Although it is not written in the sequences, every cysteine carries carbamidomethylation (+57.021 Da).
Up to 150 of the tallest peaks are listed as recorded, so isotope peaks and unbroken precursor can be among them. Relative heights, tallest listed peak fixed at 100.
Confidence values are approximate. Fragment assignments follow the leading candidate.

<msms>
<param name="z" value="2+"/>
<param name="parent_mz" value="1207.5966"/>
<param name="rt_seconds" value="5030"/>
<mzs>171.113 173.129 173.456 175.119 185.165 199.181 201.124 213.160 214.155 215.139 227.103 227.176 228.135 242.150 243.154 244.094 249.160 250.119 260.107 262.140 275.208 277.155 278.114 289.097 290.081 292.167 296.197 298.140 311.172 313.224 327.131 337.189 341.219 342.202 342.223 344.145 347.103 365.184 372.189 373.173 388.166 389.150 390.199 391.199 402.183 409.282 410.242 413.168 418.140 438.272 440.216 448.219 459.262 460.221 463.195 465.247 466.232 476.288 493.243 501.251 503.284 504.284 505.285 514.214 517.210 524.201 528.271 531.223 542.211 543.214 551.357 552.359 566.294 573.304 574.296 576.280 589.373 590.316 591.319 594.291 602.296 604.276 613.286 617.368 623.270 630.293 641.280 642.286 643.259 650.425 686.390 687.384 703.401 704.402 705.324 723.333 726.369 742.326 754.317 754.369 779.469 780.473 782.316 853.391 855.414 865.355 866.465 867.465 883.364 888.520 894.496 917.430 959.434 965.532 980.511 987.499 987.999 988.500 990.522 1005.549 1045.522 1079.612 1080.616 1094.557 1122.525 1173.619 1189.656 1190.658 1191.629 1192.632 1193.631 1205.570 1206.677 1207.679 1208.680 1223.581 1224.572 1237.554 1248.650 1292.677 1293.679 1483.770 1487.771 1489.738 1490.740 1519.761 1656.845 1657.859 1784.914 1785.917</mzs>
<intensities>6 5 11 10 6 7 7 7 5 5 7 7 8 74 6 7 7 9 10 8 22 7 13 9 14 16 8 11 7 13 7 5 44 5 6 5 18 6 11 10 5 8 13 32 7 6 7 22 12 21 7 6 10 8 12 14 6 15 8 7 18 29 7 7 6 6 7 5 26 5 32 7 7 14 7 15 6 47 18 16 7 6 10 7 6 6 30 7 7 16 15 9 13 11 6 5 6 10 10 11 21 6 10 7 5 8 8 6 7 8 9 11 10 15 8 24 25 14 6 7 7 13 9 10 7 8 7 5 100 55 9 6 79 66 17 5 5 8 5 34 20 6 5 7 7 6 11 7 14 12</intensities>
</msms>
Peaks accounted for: 275.21 -> y(2); 438.27 -> y(3); 551.36 -> y(4); 650.43 -> y(5); 779.47 -> y(6); 894.50 -> y(7); 965.53 -> y(8); 1191.63 -> y(10); 1292.68 -> y(11); 1656.85 -> y(15); 1784.91 -> y(17); 242.15 -> b(3); 341.22 -> b(4); 501.25 -> b(5); 630.29 -> b(6); 1122.53 -> b(12); 1223.58 -> b(13); 1173.62 -> y(10)-H2O; 1205.57 -> b(13)-H2O; 214.16 -> a(3); 313.22 -> a(4); 602.30 -> a(6); 298.14 -> internal PEA; 342.20 -> internal EVL; 344.15 -> internal DEV; 347.10 -> internal CEG; 365.18 -> internal N[-17.0265]GPI; 389.15 -> internal VCE; 413.17 -> internal PEAD; 418.14 -> internal CEGA; 542.21 -> internal PEADE; 641.28 -> internal PEADEV; 243.15 -> b(3)+i; 342.22 -> b(4)+i; 543.21 -> internal PEADE+i; 552.36 -> y(4)+i; 642.29 -> internal PEADEV+i; 780.47 -> y(6)+i; 1192.63 -> y(10)+i; 1193.63 -> y(10)+2i; 1293.68 -> y(11)+i; 1657.86 -> y(15)+i; 1785.92 -> y(17)+i
Best match: AGIVCEGAN[-17.0265]GPITPEADEVLYKK [70%]

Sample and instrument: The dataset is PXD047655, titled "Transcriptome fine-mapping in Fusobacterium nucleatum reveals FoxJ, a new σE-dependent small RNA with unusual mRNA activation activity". Sample species: Fusobacterium nucleatum subsp. nucleatum ATCC 23726. Conditions of this sample: strain: ATCC 23726; material: cells; genome: NZ_CP028109.1. The protease used was trypsin. Fragmentation by HCD; spectra measured on Orbitrap Fusion.